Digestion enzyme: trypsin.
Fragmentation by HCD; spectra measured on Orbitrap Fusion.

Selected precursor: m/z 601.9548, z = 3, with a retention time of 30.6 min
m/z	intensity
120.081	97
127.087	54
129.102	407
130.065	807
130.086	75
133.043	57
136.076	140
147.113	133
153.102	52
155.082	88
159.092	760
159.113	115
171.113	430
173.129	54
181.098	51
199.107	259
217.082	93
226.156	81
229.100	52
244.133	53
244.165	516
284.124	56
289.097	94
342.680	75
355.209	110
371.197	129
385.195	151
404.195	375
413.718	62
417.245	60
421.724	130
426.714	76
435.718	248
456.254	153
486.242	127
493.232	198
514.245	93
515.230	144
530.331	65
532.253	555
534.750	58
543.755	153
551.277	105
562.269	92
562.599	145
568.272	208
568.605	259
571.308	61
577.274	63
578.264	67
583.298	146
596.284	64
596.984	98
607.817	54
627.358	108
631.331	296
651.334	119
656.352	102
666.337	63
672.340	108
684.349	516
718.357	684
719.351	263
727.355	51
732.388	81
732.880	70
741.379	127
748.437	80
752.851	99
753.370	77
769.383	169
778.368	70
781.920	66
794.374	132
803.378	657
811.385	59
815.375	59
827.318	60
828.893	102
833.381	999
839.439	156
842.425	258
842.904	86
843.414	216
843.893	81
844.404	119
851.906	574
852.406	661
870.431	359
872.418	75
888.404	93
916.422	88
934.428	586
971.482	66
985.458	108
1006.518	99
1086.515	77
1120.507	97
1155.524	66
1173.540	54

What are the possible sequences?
{"TPTRPMWTDSVQC[Carbamidomethyl]PK": "99%"}

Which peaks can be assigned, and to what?
833.381 y7, 159.092 imm(W), 718.357 y6, 852.406 y14++ isotope, 803.378 y13++, 934.428 y8, 851.906 y14++, 532.253 y4, 244.165 y2, 684.349 b6, 171.113 a2, 129.102 y1-H2O, 404.195 y3, 870.431 b7, 199.107 b2, 568.605 y14+++ isotope, 435.718 b7++, 568.272 y14+++, 769.383 internal PTRPMW, 456.254 b4, 543.755 b9++, 583.298 internal PTRPM, 515.230 y4-NH3, 147.113 y1, 794.374 y13-H2O++, 486.242 b8++, 355.209 internal PTR, 656.352 a6, 752.851 y12++, 1120.507 y9, 289.097 internal QC[Carbamidomethyl], 514.245 y4-H2O, 217.082 internal TD, 916.422 y8-H2O, 842.904 y14-H2O++, 226.156 y2-H2O, 426.714 b7-H2O++, 342.680 b6++, 130.086 y1-NH3, 578.264 b10-H2O++, 971.482 b8, 1155.524 b10-H2O, 596.284 p-NH3+++, 666.337 b6-H2O, 815.375 y7-H2O, 534.750 b9-H2O++, 133.043 imm(C(cam)), 1173.540 b10, 229.100 internal PM, 181.098 b2-H2O